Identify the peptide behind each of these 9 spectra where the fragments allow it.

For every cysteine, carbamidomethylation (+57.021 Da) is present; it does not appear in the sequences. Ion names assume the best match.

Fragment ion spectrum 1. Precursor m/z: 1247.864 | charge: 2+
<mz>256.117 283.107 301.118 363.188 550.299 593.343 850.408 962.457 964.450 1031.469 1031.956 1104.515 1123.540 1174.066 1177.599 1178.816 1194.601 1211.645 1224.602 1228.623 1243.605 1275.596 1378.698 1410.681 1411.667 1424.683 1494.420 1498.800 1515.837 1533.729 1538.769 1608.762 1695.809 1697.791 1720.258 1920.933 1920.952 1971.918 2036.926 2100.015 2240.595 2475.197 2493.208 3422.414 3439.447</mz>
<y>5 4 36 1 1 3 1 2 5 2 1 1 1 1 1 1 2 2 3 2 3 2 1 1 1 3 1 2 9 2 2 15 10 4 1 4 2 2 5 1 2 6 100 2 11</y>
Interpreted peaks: no assignments
Top hit: unknown
Measured neutral mass: 2493.713 Da

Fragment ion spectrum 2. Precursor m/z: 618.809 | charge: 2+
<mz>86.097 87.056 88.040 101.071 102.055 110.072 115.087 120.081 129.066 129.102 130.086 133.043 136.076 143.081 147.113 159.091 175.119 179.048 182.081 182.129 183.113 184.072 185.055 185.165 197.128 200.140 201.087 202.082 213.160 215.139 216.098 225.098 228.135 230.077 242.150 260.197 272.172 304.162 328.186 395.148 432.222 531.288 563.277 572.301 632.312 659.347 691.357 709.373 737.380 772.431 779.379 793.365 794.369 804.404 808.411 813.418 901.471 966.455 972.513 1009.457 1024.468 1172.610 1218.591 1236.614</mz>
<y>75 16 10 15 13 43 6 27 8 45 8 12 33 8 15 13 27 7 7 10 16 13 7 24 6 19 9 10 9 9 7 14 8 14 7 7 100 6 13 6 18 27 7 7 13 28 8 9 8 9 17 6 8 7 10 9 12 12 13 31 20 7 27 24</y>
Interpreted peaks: no assignments
Top hit: unknown
Measured neutral mass: 1235.603 Da

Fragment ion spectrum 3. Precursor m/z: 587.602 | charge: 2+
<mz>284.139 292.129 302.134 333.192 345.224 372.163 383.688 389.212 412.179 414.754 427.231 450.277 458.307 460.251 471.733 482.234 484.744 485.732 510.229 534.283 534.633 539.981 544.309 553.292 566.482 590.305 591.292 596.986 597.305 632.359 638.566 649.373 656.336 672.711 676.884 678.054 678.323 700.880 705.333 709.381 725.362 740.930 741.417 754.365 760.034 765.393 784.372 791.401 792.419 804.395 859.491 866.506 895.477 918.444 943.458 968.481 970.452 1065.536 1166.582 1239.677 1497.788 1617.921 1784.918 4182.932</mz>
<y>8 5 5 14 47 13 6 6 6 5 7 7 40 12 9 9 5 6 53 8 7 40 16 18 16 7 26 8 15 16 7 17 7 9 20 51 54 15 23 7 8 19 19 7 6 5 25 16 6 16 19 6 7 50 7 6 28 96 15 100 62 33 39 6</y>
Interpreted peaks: no assignments
Top hit: unassigned
Measured neutral mass: 1173.189 Da

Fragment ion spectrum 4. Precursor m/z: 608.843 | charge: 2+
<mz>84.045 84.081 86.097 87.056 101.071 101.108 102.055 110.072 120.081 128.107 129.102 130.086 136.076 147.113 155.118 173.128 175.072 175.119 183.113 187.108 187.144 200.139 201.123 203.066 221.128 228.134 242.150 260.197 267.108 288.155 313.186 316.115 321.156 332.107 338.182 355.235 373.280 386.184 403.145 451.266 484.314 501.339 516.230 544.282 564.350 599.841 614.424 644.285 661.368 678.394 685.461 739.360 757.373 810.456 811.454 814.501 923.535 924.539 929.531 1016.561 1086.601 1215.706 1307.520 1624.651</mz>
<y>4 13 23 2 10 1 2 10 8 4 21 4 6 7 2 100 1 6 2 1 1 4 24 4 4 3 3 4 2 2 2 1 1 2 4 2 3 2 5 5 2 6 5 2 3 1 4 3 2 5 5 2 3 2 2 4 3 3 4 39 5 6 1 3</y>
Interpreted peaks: 84.081 imm(K-NH3), 86.097 imm(L/I), 101.108 imm(K), 129.102 y1-H2O, 130.086 y1-NH3, 147.113 y1, 173.128 a2, 175.072 int(DS-CO), 183.113 b2-H2O, 187.108 int(SV), 201.123 b2, 203.066 int(DS), 260.197 y2, 288.155 b3, 373.280 y3, 599.841 p-H2O(2+), 739.360 b8-H2O, 757.373 b8, 929.531 y9, 1016.561 y10
Top hit: SLSVADSPSLLK
P(correct): 75%
Measured neutral mass: 1215.671 Da

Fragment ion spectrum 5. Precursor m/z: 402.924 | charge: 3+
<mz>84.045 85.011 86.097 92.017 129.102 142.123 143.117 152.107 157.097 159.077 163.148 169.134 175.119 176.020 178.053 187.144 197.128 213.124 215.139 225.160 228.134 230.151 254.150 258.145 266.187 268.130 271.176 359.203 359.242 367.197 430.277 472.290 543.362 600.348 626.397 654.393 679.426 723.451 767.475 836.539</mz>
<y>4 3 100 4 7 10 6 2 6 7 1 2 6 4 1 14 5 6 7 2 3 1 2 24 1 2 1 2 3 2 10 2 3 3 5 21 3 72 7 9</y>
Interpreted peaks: no assignments
Top hit: no peptide assigned
Measured neutral mass: 1205.750 Da

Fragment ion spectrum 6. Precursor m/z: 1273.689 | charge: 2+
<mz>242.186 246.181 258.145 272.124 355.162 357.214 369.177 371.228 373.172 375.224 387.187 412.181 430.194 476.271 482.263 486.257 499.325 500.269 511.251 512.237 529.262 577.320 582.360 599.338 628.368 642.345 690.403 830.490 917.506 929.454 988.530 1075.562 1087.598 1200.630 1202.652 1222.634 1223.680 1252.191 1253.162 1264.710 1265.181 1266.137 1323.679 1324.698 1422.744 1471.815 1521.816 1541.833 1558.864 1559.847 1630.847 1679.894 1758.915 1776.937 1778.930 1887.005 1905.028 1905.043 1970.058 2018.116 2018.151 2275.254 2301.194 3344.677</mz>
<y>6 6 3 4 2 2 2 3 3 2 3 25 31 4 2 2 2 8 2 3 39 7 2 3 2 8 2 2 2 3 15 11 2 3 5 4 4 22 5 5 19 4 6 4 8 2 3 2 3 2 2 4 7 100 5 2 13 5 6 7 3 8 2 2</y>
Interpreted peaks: no assignments
Top hit: no peptide assigned
Measured neutral mass: 2545.363 Da

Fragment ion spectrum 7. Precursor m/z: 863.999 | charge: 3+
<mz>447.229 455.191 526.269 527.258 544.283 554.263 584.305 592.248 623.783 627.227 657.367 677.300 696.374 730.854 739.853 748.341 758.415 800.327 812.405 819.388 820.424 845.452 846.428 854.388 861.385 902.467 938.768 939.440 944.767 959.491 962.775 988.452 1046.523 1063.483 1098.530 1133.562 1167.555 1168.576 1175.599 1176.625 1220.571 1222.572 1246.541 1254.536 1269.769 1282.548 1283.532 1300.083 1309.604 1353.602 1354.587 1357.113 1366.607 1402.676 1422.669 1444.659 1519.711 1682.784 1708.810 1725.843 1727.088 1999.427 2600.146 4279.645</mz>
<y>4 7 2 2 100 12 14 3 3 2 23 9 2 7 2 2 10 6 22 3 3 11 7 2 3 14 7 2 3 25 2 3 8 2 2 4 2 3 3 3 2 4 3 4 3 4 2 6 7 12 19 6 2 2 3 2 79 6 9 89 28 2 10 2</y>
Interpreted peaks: no assignments
Top hit: no peptide assigned
Measured neutral mass: 2588.975 Da

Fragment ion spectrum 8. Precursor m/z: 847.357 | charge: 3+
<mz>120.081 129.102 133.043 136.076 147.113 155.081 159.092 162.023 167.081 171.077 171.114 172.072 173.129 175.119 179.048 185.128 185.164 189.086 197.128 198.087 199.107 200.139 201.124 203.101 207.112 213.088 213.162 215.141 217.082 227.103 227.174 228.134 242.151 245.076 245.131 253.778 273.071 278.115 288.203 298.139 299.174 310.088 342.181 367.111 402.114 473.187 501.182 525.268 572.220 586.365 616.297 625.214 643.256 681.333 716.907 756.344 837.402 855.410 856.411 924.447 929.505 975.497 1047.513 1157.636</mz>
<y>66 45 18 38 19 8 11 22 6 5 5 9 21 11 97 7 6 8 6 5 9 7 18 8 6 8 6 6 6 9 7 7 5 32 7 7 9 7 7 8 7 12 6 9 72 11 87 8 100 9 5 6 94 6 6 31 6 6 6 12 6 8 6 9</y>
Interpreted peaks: no assignments
Top hit: unassigned
Measured neutral mass: 2539.049 Da

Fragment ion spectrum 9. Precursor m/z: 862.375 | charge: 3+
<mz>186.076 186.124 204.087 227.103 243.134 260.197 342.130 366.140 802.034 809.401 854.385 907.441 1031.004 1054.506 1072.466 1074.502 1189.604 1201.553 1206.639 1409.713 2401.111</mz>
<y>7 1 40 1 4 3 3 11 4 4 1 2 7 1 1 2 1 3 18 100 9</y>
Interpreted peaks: no assignments
Top hit: no reliable match
Measured neutral mass: 2584.103 Da

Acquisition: Organism of origin: Nematostella vectensis. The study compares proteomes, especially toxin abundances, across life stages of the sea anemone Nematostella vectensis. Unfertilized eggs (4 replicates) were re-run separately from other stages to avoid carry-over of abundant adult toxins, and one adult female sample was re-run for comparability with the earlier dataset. Eggs dejellied with cysteine; lysis in 8 M urea/ammonium bicarbonate, DTT/iodoacetamide, trypsin digestion, C18 StageTip desalting; nanoUHPLC 180-min gradient on 50 cm PepMap C18, Q Exactive Plus, data-dependent top-15 HCD. The digest was prepared with trypsin. The software merged each recognised isotope cluster into one peak at charge 1.